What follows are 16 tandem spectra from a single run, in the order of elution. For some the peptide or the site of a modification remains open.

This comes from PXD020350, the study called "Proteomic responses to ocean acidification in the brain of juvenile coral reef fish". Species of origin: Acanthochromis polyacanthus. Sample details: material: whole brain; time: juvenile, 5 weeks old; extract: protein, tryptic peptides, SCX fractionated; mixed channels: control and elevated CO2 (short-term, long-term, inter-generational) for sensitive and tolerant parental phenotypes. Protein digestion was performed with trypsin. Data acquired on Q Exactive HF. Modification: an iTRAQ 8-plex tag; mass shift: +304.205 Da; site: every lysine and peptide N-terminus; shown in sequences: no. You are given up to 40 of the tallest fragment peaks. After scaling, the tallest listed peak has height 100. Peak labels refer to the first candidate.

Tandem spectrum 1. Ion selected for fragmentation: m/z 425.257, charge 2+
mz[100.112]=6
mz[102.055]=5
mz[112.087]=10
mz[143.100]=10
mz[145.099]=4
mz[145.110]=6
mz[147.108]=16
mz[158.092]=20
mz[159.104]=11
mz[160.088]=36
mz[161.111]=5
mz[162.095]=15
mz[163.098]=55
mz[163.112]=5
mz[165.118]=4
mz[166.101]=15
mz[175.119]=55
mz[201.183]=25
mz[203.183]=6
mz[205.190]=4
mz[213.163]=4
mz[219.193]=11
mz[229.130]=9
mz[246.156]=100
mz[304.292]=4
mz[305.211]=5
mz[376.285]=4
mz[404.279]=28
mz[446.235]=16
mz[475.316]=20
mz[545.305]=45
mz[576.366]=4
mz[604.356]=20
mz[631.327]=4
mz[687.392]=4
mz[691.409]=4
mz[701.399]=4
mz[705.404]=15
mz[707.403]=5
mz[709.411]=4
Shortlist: no peptide assigned

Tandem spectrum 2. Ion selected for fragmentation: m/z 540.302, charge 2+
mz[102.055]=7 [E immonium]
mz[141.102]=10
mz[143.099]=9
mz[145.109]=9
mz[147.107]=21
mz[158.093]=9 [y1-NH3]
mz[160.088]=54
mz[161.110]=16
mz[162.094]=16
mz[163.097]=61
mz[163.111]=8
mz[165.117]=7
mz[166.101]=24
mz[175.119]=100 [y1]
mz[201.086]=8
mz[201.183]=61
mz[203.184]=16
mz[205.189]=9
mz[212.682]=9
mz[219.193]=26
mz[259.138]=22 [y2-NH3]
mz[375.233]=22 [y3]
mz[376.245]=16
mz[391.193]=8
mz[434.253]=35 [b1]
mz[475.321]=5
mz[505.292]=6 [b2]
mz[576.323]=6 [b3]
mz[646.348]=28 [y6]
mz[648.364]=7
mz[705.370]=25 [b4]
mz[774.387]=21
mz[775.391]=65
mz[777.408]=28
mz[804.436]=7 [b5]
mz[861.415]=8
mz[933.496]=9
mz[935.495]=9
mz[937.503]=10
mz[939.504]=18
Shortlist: {"EAAEVTR": "85%"}
Protein match: Cytoplasmic dynein 1 heavy chain 1 (A0A3Q1GM75) | Location: 3766-3772 | Order not fixed by the main ion series: none

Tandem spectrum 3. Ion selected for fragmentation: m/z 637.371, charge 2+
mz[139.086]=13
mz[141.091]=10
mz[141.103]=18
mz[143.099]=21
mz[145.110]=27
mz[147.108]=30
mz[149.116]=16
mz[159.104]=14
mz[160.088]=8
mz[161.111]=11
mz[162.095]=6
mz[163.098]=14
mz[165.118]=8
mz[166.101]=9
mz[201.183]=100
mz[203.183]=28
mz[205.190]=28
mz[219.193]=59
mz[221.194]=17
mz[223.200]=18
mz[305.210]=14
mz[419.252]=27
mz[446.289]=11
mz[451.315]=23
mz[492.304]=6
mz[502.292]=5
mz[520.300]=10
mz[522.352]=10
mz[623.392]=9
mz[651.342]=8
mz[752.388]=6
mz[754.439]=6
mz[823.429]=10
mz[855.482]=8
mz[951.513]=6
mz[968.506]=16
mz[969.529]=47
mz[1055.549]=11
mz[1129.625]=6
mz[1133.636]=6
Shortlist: unknown

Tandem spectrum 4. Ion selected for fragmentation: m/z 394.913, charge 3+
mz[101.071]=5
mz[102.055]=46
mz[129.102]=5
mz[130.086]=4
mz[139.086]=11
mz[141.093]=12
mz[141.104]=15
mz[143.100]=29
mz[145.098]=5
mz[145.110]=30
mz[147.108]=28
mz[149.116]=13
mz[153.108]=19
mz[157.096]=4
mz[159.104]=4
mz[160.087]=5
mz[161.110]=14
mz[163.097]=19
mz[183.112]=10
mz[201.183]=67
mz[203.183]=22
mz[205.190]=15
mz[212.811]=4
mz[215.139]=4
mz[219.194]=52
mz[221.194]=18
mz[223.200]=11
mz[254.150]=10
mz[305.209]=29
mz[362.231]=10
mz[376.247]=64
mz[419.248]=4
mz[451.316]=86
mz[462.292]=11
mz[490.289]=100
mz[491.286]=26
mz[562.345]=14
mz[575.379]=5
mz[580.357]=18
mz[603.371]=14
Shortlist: no reliable match

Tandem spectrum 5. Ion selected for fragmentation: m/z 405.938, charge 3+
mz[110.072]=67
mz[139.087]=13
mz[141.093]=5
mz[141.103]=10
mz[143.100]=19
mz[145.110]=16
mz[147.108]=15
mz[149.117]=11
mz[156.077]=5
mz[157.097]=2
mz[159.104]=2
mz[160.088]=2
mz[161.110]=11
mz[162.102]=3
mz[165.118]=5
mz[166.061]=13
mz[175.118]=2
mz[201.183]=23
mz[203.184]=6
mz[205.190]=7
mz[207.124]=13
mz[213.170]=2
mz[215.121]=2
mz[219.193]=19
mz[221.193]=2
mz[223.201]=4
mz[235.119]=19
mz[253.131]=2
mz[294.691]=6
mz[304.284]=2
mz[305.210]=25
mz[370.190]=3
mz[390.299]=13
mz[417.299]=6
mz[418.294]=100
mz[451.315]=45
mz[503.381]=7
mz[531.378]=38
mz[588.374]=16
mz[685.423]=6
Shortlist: no confident match

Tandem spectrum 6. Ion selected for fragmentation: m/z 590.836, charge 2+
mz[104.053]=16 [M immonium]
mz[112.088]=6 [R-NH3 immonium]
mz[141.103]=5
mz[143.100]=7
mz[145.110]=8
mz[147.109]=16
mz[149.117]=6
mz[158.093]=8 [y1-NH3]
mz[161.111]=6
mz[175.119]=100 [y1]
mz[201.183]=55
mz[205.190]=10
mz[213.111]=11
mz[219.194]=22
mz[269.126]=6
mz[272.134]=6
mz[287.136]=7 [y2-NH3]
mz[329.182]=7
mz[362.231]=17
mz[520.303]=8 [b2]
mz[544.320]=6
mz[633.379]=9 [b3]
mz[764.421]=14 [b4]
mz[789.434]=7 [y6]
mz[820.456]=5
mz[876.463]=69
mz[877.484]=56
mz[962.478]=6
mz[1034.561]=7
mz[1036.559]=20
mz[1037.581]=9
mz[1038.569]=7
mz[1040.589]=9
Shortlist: {"SQLMIER": "70%"}

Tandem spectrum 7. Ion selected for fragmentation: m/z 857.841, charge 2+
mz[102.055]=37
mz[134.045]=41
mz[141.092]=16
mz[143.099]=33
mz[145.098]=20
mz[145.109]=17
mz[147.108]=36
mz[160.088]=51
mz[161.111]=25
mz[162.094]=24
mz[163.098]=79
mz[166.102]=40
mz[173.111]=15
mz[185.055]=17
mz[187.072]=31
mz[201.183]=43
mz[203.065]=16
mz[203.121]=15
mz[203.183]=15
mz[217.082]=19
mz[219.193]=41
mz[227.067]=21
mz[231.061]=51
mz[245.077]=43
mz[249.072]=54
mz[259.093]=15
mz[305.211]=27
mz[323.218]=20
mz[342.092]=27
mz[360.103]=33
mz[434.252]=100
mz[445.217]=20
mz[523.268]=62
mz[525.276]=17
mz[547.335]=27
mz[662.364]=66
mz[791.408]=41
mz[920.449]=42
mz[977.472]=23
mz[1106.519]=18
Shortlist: unassigned

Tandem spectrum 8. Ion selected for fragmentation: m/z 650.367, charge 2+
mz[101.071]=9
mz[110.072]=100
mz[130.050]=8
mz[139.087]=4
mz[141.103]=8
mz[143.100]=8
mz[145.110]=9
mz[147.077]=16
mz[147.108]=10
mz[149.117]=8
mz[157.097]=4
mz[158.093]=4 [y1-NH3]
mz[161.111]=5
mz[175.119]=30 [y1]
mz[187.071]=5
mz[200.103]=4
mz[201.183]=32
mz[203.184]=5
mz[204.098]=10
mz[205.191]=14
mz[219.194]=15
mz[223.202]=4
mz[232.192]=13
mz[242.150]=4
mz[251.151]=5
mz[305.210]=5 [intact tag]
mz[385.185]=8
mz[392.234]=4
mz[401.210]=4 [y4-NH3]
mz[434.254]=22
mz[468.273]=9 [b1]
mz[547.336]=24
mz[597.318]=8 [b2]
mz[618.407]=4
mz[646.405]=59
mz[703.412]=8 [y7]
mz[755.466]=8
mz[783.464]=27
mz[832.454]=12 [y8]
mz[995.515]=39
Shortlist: {"YEVSVSGVR": "50%"}

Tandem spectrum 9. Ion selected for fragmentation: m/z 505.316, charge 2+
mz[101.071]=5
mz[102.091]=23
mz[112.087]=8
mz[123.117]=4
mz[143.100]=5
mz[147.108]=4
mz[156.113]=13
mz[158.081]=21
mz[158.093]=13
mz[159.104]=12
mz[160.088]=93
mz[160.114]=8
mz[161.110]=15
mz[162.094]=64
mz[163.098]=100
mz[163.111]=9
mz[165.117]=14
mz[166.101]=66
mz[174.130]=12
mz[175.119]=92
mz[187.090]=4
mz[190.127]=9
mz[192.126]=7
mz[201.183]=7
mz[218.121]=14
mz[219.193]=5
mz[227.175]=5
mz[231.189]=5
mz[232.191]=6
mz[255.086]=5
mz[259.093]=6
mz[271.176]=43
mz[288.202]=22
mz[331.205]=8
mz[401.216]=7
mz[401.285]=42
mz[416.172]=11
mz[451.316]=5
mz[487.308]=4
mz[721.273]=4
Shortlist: unidentified

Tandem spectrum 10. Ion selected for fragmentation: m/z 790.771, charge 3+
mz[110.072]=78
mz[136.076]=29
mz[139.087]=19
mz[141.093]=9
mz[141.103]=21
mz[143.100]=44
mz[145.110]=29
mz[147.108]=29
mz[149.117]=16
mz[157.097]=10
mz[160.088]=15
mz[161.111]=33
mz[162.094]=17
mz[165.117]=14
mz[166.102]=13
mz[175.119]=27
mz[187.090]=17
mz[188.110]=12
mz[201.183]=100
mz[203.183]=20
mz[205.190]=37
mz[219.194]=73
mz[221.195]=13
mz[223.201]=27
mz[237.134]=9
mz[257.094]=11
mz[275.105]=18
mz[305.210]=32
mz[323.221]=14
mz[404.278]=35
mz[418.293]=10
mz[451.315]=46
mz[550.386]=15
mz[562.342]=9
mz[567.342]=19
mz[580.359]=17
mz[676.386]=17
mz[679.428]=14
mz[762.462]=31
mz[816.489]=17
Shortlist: unidentified

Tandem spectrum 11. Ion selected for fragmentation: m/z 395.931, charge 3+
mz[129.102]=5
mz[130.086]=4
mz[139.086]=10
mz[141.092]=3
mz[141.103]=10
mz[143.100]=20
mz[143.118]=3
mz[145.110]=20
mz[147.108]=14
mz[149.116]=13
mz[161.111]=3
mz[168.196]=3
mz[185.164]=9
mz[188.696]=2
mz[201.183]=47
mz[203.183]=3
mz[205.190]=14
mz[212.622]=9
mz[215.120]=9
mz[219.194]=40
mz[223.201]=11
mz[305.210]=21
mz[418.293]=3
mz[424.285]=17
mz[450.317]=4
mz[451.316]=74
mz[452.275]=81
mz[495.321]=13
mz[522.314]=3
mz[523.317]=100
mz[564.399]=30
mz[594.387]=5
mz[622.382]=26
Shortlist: none found

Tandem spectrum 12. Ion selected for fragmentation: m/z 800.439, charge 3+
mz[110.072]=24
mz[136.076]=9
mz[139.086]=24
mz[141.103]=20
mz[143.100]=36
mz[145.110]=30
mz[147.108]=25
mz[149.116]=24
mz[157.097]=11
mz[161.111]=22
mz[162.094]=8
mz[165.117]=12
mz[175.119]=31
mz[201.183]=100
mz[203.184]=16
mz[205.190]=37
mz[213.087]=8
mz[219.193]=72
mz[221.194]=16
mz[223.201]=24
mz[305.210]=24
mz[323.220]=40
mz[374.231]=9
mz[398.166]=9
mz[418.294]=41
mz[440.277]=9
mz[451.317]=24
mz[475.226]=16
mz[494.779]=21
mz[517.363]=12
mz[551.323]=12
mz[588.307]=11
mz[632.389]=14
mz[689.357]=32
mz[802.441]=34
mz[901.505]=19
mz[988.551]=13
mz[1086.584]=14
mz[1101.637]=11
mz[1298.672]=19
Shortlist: unknown

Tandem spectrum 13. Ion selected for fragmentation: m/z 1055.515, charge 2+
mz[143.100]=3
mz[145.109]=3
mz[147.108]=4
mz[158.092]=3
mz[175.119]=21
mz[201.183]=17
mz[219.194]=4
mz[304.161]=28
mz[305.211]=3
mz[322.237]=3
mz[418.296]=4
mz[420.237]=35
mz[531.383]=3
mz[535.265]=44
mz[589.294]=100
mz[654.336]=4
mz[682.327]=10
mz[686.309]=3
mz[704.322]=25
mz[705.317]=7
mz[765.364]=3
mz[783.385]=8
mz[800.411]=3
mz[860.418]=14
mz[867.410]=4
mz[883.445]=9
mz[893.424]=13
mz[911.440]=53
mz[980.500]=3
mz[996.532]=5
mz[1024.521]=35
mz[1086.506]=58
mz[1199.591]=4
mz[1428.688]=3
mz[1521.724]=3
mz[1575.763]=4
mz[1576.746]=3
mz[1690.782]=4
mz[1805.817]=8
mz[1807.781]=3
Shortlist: unidentified

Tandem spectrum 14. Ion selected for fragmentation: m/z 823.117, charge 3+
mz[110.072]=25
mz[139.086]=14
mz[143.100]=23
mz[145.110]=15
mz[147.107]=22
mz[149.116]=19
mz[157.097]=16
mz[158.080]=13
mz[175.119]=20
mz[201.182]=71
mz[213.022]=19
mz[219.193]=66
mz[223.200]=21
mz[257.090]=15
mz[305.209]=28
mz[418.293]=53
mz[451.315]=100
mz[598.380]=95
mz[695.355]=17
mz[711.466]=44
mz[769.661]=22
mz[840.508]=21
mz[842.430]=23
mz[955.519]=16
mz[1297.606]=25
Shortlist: no peptide assigned

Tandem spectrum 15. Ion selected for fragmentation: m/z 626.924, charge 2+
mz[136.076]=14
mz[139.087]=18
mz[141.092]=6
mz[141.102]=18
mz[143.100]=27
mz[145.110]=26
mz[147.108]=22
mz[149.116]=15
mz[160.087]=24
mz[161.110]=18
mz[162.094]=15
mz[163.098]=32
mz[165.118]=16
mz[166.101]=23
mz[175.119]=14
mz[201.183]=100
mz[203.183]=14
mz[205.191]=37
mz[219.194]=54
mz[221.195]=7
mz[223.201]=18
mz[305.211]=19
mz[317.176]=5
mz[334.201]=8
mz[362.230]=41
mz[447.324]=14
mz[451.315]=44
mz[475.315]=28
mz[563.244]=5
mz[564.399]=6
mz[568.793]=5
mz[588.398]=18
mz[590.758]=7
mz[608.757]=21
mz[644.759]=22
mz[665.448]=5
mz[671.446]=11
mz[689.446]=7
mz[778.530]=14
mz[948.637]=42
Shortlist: none found

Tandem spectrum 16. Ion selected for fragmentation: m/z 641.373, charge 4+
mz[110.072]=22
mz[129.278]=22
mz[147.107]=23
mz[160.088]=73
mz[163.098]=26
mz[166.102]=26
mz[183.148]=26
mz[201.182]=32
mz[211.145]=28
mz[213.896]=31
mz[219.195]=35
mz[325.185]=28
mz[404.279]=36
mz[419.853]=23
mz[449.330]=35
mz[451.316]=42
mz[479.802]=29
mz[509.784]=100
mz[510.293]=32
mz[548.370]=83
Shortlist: unassigned